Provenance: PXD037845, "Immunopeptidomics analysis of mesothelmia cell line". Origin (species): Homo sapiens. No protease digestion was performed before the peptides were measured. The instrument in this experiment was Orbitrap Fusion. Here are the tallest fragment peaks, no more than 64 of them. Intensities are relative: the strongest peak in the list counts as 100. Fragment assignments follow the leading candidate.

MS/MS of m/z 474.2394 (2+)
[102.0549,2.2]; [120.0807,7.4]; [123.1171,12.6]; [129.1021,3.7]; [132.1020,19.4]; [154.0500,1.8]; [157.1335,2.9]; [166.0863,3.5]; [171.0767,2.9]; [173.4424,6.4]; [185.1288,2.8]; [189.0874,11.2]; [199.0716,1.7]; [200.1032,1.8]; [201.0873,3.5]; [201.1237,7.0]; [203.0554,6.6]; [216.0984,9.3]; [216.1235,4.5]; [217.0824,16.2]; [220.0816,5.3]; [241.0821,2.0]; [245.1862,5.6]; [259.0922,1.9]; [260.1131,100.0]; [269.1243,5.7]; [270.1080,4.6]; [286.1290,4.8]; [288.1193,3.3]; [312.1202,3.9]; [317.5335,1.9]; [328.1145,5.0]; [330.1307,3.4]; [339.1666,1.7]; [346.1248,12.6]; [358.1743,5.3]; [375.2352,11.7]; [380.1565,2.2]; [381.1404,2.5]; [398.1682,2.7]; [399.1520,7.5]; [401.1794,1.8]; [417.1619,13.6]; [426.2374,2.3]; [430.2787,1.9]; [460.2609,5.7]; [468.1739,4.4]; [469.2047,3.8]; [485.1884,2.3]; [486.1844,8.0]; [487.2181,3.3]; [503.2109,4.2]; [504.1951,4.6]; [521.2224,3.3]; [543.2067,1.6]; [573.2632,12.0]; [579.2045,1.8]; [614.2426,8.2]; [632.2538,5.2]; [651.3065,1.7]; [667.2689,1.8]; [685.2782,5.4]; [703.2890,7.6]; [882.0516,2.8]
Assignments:
ion	m/z
imm. E	102.0549
y1	132.1020
a2	189.0874
b2-H2O	199.0716
b2	217.0824
y2	245.1862
int(EAS-H2O)	270.1080
int(EAS)	288.1193
int(EEA-H2O)	312.1202
b3-H2O	328.1145
int(EEA)	330.1307
b3	346.1248
int(ASQA)	358.1743
b4-H2O	399.1520
b4	417.1619
b5-H2O	486.1844
b5	504.1951
b6-H2O	614.2426
b6	632.2538
b7-H2O	685.2782
b7	703.2890
Peptide: SEEASQALI 99%
Modifications: none; Error: +3.7 ppm; Intensity explained: 36%; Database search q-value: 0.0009; Protein: DNA replication licensing factor MCM4 (MCM4, P33991); Location: 703-711; Protein's organism: Homo sapiens; Order not shown by the fragments: S1-E2